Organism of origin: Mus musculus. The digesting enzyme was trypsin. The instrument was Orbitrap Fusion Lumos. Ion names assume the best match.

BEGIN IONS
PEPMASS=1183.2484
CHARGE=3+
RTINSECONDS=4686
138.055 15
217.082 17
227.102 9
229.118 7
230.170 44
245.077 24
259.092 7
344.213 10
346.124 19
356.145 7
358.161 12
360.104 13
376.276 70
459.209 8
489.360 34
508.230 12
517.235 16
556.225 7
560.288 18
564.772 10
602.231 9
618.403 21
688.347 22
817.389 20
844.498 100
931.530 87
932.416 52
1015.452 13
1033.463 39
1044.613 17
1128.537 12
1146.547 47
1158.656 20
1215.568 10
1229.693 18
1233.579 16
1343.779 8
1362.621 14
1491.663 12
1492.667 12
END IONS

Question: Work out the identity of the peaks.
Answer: 376.276 [y1 +K(tmt)]; 489.360 [y2 +L]; 618.403 [y3 +E]; 844.498 [y5 +PE]; 931.530 [y6 +S]; 1044.613 [y7 +L]; 1158.656 [y8 +N]; 1229.693 [y9 +A]; 344.213 [b1 +(tmt)-N]; 560.288 [b3 +SE]; 688.347 [b4 +Q]; 817.389 [b5 +E]; 932.416 [b6 +D]; 1033.463 [b7 +T]; 1146.547 [b8 +L]; 1233.579 [b9 +S]; 1362.621 [b10 +E]; 1491.663 [b11 +E]; 1015.452 [b7-H2O]; 1128.537 [b8-H2O]; 1215.568 [b9-H2O]; 217.082 [int. SE]; 227.102 [int. PE]; 229.118 [int. LD]; 245.077 [int. ED]; 259.092 [int. EE]; 346.124 [int. EDT]; 356.145 [int. PEE]; 358.161 [int. ELD]; 360.104 [int. DED]; 459.209 [int. EDTL]; 230.170 [tag ion]; 1492.667 [b11 13C]

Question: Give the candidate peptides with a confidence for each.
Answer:
1. (tmt)-NSEQEDTLSEELDEDELLANLSPEELK(tmt) (0.99)

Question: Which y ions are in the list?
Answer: y1, y2, y3, y5, y6, y7, y8 and y9.

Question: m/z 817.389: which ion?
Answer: The ion observed at m/z 817.389 is b5. It represents the first 5 residues (NSEQE), charge 1+.

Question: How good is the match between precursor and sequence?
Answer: Theoretical m/z 1183.2524; mass error -3.4 ppm.

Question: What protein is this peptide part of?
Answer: Leiomodin-3 (Lmod3, E9QA62), residues 7 to 33.